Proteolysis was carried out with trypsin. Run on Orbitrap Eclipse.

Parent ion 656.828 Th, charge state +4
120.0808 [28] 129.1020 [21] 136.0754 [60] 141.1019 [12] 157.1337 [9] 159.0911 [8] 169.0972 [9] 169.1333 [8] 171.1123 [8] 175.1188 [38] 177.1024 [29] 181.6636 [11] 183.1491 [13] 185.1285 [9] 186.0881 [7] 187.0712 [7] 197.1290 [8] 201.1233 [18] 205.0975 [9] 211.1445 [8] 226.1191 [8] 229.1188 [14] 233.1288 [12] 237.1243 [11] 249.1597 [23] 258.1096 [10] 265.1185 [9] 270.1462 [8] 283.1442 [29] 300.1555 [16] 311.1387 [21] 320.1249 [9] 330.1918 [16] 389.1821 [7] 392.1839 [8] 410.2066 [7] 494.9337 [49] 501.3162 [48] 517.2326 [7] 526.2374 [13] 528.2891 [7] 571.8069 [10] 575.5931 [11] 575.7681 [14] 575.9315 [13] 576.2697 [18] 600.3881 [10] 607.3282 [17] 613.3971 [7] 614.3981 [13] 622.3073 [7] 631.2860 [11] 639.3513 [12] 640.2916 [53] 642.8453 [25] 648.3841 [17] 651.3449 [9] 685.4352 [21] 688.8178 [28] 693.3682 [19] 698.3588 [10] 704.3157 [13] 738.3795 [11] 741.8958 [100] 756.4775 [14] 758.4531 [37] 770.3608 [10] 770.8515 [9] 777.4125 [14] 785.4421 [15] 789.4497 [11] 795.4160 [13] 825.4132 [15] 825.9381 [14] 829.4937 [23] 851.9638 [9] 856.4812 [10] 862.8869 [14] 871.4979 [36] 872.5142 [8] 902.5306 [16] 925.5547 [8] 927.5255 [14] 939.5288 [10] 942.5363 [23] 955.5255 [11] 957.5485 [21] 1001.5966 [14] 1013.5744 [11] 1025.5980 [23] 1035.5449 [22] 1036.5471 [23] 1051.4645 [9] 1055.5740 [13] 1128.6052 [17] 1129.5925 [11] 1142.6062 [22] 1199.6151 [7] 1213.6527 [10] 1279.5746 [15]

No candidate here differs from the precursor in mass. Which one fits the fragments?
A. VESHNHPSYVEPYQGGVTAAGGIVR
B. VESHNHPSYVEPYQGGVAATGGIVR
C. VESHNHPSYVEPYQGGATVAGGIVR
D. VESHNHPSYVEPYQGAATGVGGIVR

Which one? D, VESHNHPSYVEPYQGAATGVGGIVR.

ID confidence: very strong, 99%
Labelled peaks:
immonium Y: 136.0754
b11++: 640.2916
y5: 501.3162
y1: 175.1188
y8: 758.4531
b12++: 688.8178
y9: 829.4937
y11: 957.5485
internal PSYVE: 576.2697
a2: 201.1233
b11: 1279.5746
b2: 229.1188
b10++: 575.7681
b15++: 862.8869
b15+++ 13C: 575.9315
b9++: 526.2374
b6: 704.3157
b15+++: 575.5931
b11-H2O++: 631.2860
b13++: 770.3608
y6: 600.3881
y11-H2O: 939.5288
b9: 1051.4645
b7-H2O++: 392.1839
internal PYQ: 389.1821
b9-H2O++: 517.2326
Likely co-fragmented peptide: GFDPAPTAASGAAAHGVAVFR (3+), giving b2 205.0975, b3 320.1249, y6 648.3841, y7 785.4421, y8 856.4812, y9 927.5255, y11 1055.5740, y12 1142.6062, y13 1213.6527